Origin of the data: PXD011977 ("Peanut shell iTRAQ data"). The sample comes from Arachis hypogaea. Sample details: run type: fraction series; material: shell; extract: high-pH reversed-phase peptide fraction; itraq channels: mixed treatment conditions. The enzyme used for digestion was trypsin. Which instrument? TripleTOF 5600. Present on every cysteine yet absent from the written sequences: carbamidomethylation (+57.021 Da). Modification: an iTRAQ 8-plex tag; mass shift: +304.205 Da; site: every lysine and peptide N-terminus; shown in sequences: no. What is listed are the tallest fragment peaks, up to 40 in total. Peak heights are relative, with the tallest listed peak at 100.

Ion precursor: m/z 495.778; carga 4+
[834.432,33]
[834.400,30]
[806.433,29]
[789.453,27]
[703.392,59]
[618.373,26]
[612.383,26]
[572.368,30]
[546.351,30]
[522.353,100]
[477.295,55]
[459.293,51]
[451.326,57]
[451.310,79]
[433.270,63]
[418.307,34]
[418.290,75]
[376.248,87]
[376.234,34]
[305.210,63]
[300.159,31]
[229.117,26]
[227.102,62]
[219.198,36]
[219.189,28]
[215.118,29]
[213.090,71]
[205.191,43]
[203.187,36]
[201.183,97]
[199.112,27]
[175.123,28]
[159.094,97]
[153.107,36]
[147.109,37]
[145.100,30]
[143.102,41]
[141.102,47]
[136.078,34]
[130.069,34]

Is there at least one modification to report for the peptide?
No modifications to list.

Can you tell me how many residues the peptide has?
It has 12 residues.

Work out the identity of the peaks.
522.353,y(2) +AK
376.248,b(1) +A
477.295,b(2) +T
703.392,b(4) +PE
834.432,b(5) +M
546.351,a(3)
806.433,a(5)
159.094,Imm-W
305.210,intact tag

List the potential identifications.
ATPEMWPDLIAK
Confidence: 99%
Close rivals: nothing close

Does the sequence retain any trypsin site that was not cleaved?
None.

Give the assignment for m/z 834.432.
m/z 834.432 = b(5); the first 5 residues (ATPEM), charge 1+.